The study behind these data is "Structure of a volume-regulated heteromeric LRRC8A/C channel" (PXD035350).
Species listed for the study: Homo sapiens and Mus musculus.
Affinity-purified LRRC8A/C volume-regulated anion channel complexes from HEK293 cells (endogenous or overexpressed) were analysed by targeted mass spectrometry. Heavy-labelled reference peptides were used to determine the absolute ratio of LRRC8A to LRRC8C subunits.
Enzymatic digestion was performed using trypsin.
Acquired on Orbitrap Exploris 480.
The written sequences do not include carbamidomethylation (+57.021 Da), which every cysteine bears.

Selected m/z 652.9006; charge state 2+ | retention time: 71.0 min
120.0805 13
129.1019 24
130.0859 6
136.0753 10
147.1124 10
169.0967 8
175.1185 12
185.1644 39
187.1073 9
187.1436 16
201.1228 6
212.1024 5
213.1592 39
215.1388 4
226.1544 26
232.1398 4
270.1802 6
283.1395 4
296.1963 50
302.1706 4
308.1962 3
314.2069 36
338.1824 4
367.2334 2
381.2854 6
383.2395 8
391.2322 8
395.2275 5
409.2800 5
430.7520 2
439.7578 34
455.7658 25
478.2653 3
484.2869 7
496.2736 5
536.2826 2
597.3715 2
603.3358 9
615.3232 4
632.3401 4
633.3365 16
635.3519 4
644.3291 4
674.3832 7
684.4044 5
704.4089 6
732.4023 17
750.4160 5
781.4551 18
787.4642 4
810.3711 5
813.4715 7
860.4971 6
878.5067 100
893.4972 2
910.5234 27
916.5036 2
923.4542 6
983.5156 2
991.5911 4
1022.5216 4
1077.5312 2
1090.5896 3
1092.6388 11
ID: IVTIPPSITHVK, probability 0.99
PTMs: none
Formula: C61H105N15O16
Precursor mass error: +0.2 ppm
Share of listed intensity explained: 65%
Bond coverage: 9 of 11
Protein match: Volume-regulated anion channel subunit LRRC8D (LRRC8D, Q7L1W4)
Residues: 695-706
Organism: Homo sapiens
Observed mass: 1303.787 Da
Stretches of unproven order: I1-V2, H10-V11
Ions assigned: 878.51 -> y8, 296.20 -> b3-H2O, 213.16 -> b2, 185.16 -> a2, 314.21 -> b3, 439.76 -> y8 2+, 129.10 -> y1-H2O, 781.46 -> y7, 633.34 -> internal PPSITH, 187.14 -> internal TI-CO, 1092.64 -> y10, 147.11 -> y1, 391.23 -> y7 2+, 383.24 -> y3, 484.29 -> y4, 201.12 -> internal VT, 860.50 -> y8-H2O, 130.09 -> y1-NH3, 409.28 -> b4-H2O, 395.23 -> internal IPPS, 684.40 -> y6, 496.27 -> internal PPSIT, 215.14 -> internal TI, 635.35 -> internal PSITHV, 302.17 -> internal SIT, 991.59 -> y9, 338.18 -> internal THV, 308.20 -> internal IPP, 536.28 -> internal PSITH, 597.37 -> y5, 430.75 -> y8-H2O 2+
Another precursor seems to contribute: NPAVLSAASFDGR/2 at m/z 652.83, with 175.12 -> y1, 212.10 -> b2, 232.14 -> y2, 283.14 -> b3, 810.37 -> y8, 923.45 -> y9, 1022.52 -> y10